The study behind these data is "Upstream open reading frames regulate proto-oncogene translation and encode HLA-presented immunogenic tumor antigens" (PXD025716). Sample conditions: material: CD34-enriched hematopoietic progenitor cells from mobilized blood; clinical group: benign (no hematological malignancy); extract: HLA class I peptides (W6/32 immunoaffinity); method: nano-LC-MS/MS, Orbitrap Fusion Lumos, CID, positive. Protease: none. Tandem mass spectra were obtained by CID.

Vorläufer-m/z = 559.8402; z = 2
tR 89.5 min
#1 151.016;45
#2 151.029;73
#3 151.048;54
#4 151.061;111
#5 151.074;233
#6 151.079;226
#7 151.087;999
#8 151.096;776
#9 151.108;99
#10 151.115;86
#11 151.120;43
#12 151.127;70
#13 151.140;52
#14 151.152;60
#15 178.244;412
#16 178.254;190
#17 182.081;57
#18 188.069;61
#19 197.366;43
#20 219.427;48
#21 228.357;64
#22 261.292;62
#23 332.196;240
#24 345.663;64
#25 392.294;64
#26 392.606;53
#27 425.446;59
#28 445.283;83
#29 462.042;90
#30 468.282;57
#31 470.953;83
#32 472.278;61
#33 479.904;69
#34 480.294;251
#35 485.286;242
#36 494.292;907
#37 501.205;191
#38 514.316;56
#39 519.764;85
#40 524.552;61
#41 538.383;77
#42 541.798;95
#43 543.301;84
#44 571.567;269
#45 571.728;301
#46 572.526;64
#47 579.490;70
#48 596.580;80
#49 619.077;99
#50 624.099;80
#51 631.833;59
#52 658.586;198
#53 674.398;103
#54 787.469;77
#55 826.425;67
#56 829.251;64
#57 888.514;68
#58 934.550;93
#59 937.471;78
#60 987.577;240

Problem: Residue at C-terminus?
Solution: Leucine or isoleucine, L/I.

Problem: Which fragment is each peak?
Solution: 674.398 -> y5, 934.550 -> y7 +FL, 332.196 -> b3 +AIF, 445.283 -> b4 +L, 888.514 -> b7 +WRT, 987.577 -> b8 +V, 494.292 -> b8(2+), 485.286 -> b8-18(2+), 543.301 -> int WRTV

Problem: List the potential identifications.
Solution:
  AIFLWRTVL 99%

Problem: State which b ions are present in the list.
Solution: b3, b4, b7 and b8.